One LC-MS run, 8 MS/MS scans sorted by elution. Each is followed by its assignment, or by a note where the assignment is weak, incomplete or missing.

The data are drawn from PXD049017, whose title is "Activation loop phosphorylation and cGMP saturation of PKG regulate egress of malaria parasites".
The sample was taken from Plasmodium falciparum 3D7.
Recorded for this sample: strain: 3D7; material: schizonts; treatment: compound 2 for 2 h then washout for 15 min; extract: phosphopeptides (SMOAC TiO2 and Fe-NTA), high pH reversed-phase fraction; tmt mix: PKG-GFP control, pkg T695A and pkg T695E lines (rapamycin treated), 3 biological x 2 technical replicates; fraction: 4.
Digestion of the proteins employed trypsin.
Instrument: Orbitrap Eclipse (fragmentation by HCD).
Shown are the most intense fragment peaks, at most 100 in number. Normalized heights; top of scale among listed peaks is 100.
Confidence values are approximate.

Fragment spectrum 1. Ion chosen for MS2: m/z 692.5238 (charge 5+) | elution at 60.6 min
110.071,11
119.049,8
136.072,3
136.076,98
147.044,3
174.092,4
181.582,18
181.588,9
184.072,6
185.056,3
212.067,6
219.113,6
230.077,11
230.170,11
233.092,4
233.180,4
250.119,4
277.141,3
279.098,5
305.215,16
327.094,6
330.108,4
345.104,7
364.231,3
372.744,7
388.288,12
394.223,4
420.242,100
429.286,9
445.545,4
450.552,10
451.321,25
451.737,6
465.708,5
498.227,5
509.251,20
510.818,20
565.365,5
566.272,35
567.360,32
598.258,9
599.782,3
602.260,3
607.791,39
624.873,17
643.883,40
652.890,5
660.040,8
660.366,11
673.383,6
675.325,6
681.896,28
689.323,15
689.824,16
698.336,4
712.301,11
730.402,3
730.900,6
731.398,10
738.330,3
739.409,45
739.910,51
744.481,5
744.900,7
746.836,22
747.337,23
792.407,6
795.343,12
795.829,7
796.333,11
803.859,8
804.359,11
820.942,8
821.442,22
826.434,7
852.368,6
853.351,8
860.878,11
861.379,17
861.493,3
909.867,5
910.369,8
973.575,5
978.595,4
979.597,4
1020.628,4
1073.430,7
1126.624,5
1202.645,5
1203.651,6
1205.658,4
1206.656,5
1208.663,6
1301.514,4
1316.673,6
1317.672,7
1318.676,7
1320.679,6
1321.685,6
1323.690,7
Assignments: b1 = 420.242; immonium Y = 136.076; y9^2+ isotope = 739.910; y9^2+ = 739.409; b8-H3PO4^2+ = 607.791; b7^2+ = 566.272; y6^2+ = 567.360; y8^2+ = 681.896; y1 = 451.321; b10-H3PO4^2+ isotope = 747.337; b10-H3PO4^2+ = 746.836; b6^2+ = 509.251; y5^2+ = 510.818; b12-H3PO4^2+ isotope = 861.379; y7^2+ = 624.873; tag ion = 305.215; b9-H3PO4^2+ isotope = 689.824; b9-H3PO4^2+ = 689.323; internal DN = 230.077; b11-H3PO4^2+ isotope = 804.359; b10^2+ isotope = 796.333; immonium H = 110.071; internal PNRDDN = 712.301; b12-H3PO4^2+ = 860.878; y4^2+ = 429.286; internal PNRDD = 598.258; y10^2+ = 820.942; b11-H3PO4^2+ = 803.859; b12^2+ isotope = 910.369; internal DDN = 345.104; y3^2+ = 372.744; b10^2+ = 795.829; b5^2+ = 451.737; y8-NH3^2+ = 673.383; y9-NH3^2+ = 730.900; y3 = 744.481; internal YD = 279.098; b12^2+ = 909.867; y5 = 1020.628; b18^2+ = 1301.514; b4^2+ = 394.223; y3-NH3^2+ = 364.231; y9-H2O^2+ = 730.402
ID: (+304.21)-DPNRDDNT(+79.97)YDNNYDNDLYIHRK(+304.21)
Confidence in the match: secure, 99%
Competing matches: none close
Mods: a TMTpro tag on the N-terminus, phosphorylation on T8 and a TMTpro tag on K22
Precursor mass error: +0.1 ppm
Bond coverage: 15 of 21
Source protein: Chorein N-terminal domain-containing protein (PF3D7_0522400, C0H4F8)
Neutral mass: 3457.583 Da

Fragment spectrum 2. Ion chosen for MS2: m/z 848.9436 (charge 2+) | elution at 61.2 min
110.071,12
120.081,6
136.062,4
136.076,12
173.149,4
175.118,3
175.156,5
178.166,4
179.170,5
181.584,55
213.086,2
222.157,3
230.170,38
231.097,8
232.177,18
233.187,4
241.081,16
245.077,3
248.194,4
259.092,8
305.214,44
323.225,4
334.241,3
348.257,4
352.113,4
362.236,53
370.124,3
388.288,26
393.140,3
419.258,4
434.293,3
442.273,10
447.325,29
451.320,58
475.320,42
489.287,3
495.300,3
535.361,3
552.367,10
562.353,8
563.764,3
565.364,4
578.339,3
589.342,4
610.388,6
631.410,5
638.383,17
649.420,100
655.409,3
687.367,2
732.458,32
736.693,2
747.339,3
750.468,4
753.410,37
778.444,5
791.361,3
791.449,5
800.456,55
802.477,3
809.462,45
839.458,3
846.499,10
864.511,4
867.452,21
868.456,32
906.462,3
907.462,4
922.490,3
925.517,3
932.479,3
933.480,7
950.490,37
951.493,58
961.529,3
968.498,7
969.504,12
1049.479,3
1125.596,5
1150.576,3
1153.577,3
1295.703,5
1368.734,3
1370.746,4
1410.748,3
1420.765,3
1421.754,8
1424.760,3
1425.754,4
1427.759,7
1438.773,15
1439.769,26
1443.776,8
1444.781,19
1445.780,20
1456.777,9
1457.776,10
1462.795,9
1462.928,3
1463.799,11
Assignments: y3 = 649.420; y1 = 451.320; b1 = 362.236; tag ion = 305.214; b2 = 475.320; b6-H3PO4 = 950.490; b4 = 753.410; y4-H3PO4 = 732.458; a2 = 447.325; b5 = 867.452; b3 = 638.383; immonium Y = 136.076; y2 = 552.367; y5-H3PO4 = 846.499; a3 = 610.388; y3-H2O = 631.410; internal YDN = 393.140; a1 = 334.241; y6-H3PO4 = 961.529; a5 = 839.458; y1-NH3 = 434.293
ID: (+304.21)-GIYDNT(+79.97)PTK(+304.21)
Confidence in the match: secure, 99%
Competing matches: none close
Mods: a TMTpro tag on the N-terminus, phosphorylation on T6 and a TMTpro tag on K9
Precursor mass error: -0.2 ppm
Bond coverage: 8 of 8
Source protein: VPS13 domain-containing protein, putative (PF3D7_1346400, C0H5H6)
Neutral mass: 1695.873 Da

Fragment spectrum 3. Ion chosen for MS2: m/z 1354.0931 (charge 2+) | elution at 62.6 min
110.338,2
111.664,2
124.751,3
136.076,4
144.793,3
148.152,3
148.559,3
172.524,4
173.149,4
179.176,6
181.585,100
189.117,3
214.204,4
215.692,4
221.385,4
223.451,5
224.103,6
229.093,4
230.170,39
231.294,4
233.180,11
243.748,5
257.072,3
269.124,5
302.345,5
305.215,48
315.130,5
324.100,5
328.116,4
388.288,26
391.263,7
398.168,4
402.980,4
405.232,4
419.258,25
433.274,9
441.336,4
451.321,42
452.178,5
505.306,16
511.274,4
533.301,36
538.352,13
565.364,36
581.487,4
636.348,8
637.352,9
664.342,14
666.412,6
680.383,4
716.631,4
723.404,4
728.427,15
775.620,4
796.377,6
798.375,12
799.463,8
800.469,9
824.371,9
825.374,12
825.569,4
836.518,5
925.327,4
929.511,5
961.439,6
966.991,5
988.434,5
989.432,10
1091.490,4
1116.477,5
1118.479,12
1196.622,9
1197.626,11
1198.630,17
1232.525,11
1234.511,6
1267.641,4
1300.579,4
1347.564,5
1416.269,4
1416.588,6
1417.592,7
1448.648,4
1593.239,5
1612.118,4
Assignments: tag ion = 305.215; y1 = 451.321; b2 = 533.301; y2 = 565.364; b1 = 419.258; a2 = 505.306; y3 = 728.427; b3 = 664.342; y8 isotope = 1197.626; y8 = 1196.622; b4 = 824.371; y4 = 799.463; a3 = 636.348; a1 = 391.263; a4 = 796.377; b6 = 1116.477; internal NEA = 315.130; internal PGN = 269.124; internal PGNE = 398.168; immonium Y = 136.076
ID: (+304.21)-NNMC(+57.02)YENNS(+79.97)PGNEAYNK(+304.21)
Confidence in the match: secure, 99%
Competing matches: none close
Mods: a TMTpro tag on the N-terminus, carbamidomethylation on C4, phosphorylation on S9 and a TMTpro tag on K17
Precursor mass error: +0.6 ppm
Bond coverage: 10 of 16
Source protein: Replication protein A1, large subunit (PF3D7_0409600, Q9U0J0)
Neutral mass: 2706.172 Da

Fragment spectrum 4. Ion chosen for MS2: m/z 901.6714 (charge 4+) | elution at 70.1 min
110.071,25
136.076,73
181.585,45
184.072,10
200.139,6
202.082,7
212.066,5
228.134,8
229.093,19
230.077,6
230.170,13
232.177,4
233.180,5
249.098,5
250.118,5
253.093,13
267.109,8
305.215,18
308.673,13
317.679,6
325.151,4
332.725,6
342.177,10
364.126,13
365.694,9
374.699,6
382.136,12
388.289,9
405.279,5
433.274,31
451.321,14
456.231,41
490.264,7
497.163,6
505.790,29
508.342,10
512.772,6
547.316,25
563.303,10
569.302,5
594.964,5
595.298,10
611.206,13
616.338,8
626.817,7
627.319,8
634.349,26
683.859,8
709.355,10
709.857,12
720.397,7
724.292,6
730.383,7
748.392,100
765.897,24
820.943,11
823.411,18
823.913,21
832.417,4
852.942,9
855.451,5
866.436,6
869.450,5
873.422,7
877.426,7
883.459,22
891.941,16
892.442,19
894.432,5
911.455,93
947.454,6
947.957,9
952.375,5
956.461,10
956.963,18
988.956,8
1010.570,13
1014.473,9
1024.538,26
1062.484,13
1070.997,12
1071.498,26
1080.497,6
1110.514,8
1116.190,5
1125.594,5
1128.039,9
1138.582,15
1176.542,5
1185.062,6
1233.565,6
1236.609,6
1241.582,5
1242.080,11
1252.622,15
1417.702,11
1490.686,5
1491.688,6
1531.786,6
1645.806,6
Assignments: b4 = 748.392; b5 = 911.455; immonium Y = 136.076; b1 = 433.274; y6-H3PO4^2+ = 505.790; b3 = 634.349; y15-H3PO4^2+ isotope = 1071.498; b6 = 1024.538; b2 = 547.316; immonium H = 110.071; y10-H3PO4^2+ = 765.897; a5 = 883.459; y11-H3PO4^2+ isotope = 823.913; internal NN = 229.093; y12-H3PO4^2+ isotope = 892.442; y13-H3PO4^2+ isotope = 956.963; y11-H3PO4^2+ = 823.411; tag ion = 305.215; y12-H3PO4^2+ = 891.941; b8 = 1252.622; b7 = 1138.582; y1 = 451.321; internal HD = 253.093; internal DEH-H2O = 364.126; y6-H3PO4 = 1010.570; y15-H3PO4^2+ = 1070.997; y9-H3PO4^2+ isotope = 709.857; internal DEH = 382.136; y18-H3PO4^2+ isotope = 1242.080; y9-H3PO4 = 1417.702; y9-H3PO4^2+ = 709.355; y2 = 508.342; internal INN = 342.177; y13-H3PO4^2+ = 956.461; y7-H3PO4^2+ = 563.303; internal NS-H2O = 184.072; internal IN = 228.134; b3-H2O = 616.338; internal EH = 267.109; a4 = 720.397; b4-H2O = 730.383; internal NS = 202.082; internal DEHD = 497.163; y3^2+ = 332.725; internal IN-CO = 200.139; internal ND = 230.077; y11-H3PO4 = 1645.806; y7-H3PO4 = 1125.594; internal EH-H2O = 249.098; a1 = 405.279; b5-NH3 = 894.432; y18-H3PO4^2+ = 1241.582
ID: (+304.21)-QNSNYINNINDEHDIYEDNYS(+79.97)RGK(+304.21)
Confidence in the match: secure, 99%
Competing matches: none close
Mods: a TMTpro tag on the N-terminus, phosphorylation on S21 and a TMTpro tag on K24
Precursor mass error: +0.1 ppm
Bond coverage: 11 of 23
Source protein: Uncharacterized protein (PF3D7_0923400, Q8I2S2)
Neutral mass: 3602.656 Da

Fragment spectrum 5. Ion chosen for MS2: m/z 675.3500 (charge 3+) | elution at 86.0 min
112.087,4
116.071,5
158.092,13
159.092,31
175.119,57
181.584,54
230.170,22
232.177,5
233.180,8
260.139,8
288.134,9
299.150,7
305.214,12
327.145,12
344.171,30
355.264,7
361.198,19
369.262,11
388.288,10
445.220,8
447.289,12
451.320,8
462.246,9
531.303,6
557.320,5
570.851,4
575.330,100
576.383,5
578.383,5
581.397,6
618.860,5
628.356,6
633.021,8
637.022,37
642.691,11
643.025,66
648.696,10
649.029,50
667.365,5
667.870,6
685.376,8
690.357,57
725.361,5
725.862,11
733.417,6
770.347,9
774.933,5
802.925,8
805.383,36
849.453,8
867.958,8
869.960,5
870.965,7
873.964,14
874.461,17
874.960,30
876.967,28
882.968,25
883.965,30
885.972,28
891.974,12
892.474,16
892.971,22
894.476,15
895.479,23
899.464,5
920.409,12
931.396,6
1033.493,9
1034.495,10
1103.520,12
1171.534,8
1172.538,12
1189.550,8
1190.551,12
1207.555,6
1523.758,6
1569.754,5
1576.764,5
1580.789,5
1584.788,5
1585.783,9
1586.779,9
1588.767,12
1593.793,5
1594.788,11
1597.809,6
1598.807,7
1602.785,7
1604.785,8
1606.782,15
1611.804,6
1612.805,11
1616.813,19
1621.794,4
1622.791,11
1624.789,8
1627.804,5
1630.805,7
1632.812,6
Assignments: y4 = 575.330; y1 = 175.119; y5 = 690.357; y6 = 805.383; immonium W = 159.092; y2-NH3 = 344.171; y2 = 361.198; y1-NH3 = 158.092; tag ion = 305.214; y7 = 920.409; b3-H3PO4^2+ = 447.289; y10-H3PO4 isotope = 1190.551; b1^2+ = 369.262; parent-H3PO4^3+ = 642.691; y8 isotope = 1034.495; y3 = 462.246; y8 = 1033.493; y10-H3PO4 = 1189.550; y3-NH3 = 445.220; b7^2+ = 725.361; y4-H2O = 557.320; b6-H3PO4^2+ = 618.860; immonium R-NH3 = 112.087
ID: (+304.21)-K(+304.21)SS(+79.97)IDDDLTWR
Confidence in the match: favoured, 80%
Competing matches: (+304.21)-K(+304.21)S(+79.97)SIDDDLTWR (outside chance, 20%)
Source protein: Eukaryotic translation initiation factor 3 subunit A (PF3D7_1212700, Q8I5S6)
Neutral mass: 2023.028 Da

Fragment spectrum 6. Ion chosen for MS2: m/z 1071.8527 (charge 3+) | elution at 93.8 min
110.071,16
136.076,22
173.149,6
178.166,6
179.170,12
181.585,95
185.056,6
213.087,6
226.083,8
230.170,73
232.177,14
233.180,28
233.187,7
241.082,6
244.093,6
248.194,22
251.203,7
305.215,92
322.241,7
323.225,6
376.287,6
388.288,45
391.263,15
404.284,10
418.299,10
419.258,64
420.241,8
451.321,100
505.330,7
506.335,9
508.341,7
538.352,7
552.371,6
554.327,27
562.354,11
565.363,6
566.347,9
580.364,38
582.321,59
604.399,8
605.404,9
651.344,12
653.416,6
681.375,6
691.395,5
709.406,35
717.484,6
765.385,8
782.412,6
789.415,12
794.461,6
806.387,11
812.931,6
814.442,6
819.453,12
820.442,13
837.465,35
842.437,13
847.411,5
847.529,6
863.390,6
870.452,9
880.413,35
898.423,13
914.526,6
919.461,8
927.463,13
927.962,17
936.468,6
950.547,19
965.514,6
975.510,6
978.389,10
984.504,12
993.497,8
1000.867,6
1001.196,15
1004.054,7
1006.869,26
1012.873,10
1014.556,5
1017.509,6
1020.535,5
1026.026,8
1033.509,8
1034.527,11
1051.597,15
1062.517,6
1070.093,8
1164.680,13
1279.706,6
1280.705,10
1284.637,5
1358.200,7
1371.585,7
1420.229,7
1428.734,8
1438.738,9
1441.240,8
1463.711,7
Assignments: y1 = 451.321; tag ion = 305.215; b1 = 419.258; b2 = 582.321; y2 = 580.364; y4 = 837.465; b5-H3PO4 = 880.413; y3 = 709.406; a2 = 554.327; immonium Y = 136.076; y5 = 950.547; y6 = 1051.597; a1 = 391.263; y7 = 1164.680; y4-NH3 = 820.442; internal IS(+79.97)EK(+304.21) = 842.437; b3-H3PO4 = 651.344; y4-H2O = 819.453; y2-H2O = 562.354; b5 = 978.389; b4-H3PO4 = 765.385; b6-H3PO4 = 993.497; y8 = 1279.706; y3-H2O = 691.395
ID: (+304.21)-NYS(+79.97)NDIS(+79.97)EK(+304.21)DDLTIQEEK(+304.21)
Confidence in the match: secure, 99%
Competing matches: none close
Mods: a TMTpro tag on the N-terminus, phosphorylation on S3, phosphorylation on S7, a TMTpro tag on K9 and a TMTpro tag on K18
Precursor mass error: +0.4 ppm
Bond coverage: 11 of 17
Source protein: Uncharacterized protein (PF3D7_1127900, Q8II84)
Neutral mass: 3212.536 Da

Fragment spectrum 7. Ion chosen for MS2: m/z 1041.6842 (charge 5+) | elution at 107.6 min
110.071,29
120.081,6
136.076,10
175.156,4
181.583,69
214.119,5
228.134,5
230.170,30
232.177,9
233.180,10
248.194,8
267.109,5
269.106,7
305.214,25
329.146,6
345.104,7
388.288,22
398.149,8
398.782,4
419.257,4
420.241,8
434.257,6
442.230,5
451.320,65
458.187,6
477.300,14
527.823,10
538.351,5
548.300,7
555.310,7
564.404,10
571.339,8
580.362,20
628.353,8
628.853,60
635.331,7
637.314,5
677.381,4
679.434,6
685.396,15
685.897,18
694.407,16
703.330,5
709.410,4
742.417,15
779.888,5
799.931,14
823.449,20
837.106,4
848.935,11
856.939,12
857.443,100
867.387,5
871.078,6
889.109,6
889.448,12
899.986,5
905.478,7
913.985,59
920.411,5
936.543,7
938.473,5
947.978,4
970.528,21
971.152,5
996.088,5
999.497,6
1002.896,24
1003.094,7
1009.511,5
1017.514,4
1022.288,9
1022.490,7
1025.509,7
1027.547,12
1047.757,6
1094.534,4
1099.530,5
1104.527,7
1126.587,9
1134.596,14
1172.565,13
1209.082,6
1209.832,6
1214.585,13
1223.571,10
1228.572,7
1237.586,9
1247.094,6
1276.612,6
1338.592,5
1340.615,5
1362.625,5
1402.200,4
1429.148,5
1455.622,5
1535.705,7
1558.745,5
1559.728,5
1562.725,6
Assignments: b10^2+ = 857.443; y1 = 451.320; b6^2+ = 628.853; b11^2+ = 913.985; immonium H = 110.071; tag ion = 305.214; b12^2+ = 970.528; y2 = 580.362; y4 = 823.449; b7^2+ isotope = 685.897; y3 = 694.407; b7^2+ = 685.396; b8^2+ = 742.417; b9^2+ = 799.931; b3^2+ = 477.300; b15^2+ = 1134.596; b18^3+ isotope = 889.448; b13^2+ = 1027.547; b10-NH3^2+ = 848.935; y8-H3PO4 = 1223.571; b4^2+ = 527.823; internal MHE = 398.149; b5^2+ = 571.339; b11-NH3^2+ = 905.478; internal MH = 269.106; y6 = 1025.509; internal NDD = 345.104; internal DIND = 458.187; b18^3+ = 889.109; immonium F = 120.081; internal NVD = 329.146; y5 = 938.473; internal HE = 267.109; internal IN = 228.134; internal NV = 214.119; internal INVD = 442.230; y9-H3PO4 = 1338.592; y7-H3PO4 = 1094.534; y3-NH3 = 677.381
ID: (+304.21)-K(+304.21)SETSDINDDLINVDMHEFS(+79.97)NNEK(+304.21)DES(+79.97)SDENEK(+304.21)
Confidence in the match: probable, 90%
Competing matches: (+304.21)-K(+304.21)SETSDINDDLINVDMHEFS(+79.97)NNEK(+304.21)DESS(+79.97)DENEK(+304.21) (outside chance, 5%)
Mods: a TMTpro tag on the N-terminus, a TMTpro tag on K1, phosphorylation on S20, a TMTpro tag on K24, phosphorylation on S27 and a TMTpro tag on K33
Precursor mass error: -0.0 ppm
Bond coverage: 19 of 32
Source protein: GPCR-like receptor SR25 (PF3D7_0713400, Q8IBW3)
Neutral mass: 5203.385 Da

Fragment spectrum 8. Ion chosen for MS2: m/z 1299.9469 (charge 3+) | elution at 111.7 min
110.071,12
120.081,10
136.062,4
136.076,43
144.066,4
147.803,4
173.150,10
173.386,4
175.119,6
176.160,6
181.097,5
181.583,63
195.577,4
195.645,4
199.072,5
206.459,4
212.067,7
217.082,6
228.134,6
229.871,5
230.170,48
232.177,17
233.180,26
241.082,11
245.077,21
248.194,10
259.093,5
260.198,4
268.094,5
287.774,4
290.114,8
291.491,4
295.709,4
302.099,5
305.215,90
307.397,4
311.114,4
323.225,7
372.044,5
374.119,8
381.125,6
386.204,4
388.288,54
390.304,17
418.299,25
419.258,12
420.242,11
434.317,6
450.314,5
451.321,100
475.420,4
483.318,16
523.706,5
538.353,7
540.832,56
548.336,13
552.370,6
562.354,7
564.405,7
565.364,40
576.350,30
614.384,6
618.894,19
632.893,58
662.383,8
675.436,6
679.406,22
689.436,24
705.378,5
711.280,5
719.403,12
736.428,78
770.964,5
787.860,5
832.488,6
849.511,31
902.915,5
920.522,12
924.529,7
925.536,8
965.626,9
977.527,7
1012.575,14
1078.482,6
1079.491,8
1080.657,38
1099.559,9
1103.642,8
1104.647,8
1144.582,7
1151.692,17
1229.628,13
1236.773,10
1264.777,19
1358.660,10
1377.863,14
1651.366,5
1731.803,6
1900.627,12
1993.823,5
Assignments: y1 = 451.321; tag ion = 305.215; y4 = 736.428; b6^2+ = 632.893; b4^2+ = 540.832; immonium Y = 136.076; y2 = 565.364; b4 = 1080.657; y5 = 849.511; b5^2+ = 576.350; b1 = 418.299; b7^2+ = 689.436; y3 = 679.406; internal DE = 245.077; b6 = 1264.777; b5 = 1151.692; a1 = 390.304; b3^2+ = 483.318; b7 = 1377.863; y6 = 1012.575; y2-NH3 = 548.336; y8 = 1229.628; y4-NH3 = 719.403; y9 = 1358.660; b14-H3PO4^2+ = 1099.559; b3 = 965.626; internal EDE = 374.119; y3-NH3 = 662.383; b12-H3PO4^2+ = 977.527; y5-NH3 = 832.488; internal DE-CO = 217.082; internal GC(+57.02)Y = 381.125; b8^2+ = 770.964; internal DDA = 302.099
ID: (+304.21)-LK(+304.21)DDALLYS(+79.97)NDDEDEDEGC(+57.02)YLGNNK(+304.21)
Confidence in the match: secure, 99%
Competing matches: none close
Mods: a TMTpro tag on the N-terminus, a TMTpro tag on K2, phosphorylation on S9, carbamidomethylation on C19 and a TMTpro tag on K25
Precursor mass error: +1.7 ppm
Bond coverage: 15 of 24
Source protein: AP2 domain transcription factor, putative (PF3D7_1107800, Q8IIS4)
Neutral mass: 3896.819 Da